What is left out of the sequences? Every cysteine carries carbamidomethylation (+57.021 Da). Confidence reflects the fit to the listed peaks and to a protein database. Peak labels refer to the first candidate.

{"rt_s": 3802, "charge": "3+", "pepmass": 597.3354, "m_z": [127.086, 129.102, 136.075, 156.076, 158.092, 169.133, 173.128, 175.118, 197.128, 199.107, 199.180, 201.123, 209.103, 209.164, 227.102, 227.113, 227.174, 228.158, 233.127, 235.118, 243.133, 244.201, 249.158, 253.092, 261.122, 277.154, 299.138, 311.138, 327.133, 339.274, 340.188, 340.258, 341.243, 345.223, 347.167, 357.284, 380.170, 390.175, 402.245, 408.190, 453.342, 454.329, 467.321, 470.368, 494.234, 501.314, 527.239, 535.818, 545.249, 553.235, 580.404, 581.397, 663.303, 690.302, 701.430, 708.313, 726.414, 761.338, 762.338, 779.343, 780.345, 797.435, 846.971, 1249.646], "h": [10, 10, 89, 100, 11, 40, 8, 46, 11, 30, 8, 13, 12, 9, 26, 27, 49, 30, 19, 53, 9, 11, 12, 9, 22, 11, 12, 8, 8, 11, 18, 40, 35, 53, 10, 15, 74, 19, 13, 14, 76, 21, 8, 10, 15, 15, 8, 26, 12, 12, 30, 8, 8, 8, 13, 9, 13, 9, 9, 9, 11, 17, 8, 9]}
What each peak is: {"158.09": "y1-NH3", "169.13": "a2", "175.12": "y1", "197.13": "b2", "345.22": "y3", "535.82": "y9²⁺", "797.44": "y14²⁺", "846.97": "y15²⁺"}
Best match: PVSAIHDIRDLLDIGR, probability 0.60

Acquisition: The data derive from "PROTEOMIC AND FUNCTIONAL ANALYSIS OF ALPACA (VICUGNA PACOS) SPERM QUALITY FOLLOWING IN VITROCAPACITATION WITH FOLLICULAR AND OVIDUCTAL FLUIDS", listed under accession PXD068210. Sample species: Vicugna pacos. Experimental condition: material: follicular fluid; time: preovulatory (7-9 mm follicles). Protease for the digest: trypsin. Fragmentation: HCD; instrument: Q Exactive.